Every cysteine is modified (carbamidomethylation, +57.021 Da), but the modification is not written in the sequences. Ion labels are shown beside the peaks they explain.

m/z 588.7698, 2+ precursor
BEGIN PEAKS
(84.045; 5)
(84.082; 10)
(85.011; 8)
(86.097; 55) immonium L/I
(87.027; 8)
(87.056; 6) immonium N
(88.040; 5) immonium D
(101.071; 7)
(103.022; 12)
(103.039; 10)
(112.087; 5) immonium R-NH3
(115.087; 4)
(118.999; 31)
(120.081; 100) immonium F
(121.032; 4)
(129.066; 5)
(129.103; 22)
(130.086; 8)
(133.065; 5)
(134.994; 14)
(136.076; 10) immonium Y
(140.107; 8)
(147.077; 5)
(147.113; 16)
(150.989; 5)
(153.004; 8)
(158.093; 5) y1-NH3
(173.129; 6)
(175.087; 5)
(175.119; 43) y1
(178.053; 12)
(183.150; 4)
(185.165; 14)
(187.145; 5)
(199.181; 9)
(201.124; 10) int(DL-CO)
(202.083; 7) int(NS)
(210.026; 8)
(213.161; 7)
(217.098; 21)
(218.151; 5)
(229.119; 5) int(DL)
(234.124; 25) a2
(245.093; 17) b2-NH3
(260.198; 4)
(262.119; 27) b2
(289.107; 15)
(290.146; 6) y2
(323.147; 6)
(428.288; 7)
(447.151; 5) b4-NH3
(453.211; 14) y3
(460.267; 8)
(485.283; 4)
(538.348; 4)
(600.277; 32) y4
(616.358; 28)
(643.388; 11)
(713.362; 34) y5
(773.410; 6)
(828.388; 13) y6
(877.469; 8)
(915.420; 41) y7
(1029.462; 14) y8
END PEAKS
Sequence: FNSDLFYDR (99%)
Monoisotopic mass: 1175.5247 Da
Explained intensity: 55%
Source protein: Chromatin structure-remodeling complex subunit RSC7 (NPL6, P32832)
Neutral mass: 1175.525 Da
Stretches of unproven order: none

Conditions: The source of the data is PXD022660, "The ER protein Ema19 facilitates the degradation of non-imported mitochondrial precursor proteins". Species in the dataset: Chlamydomonas reinhardtii and Saccharomyces cerevisiae. Sample details: material: cell lysate; medium: full medium with 2% glucose; extract: GFP-Trap co-immunoprecipitation, on-bead tryptic digest. Peptides were produced with trypsin as the protease. The instrument in this experiment was Q Exactive HF. The peak lists were processed by MaxQuant, which moves fragments of known charge to their 1+ m/z.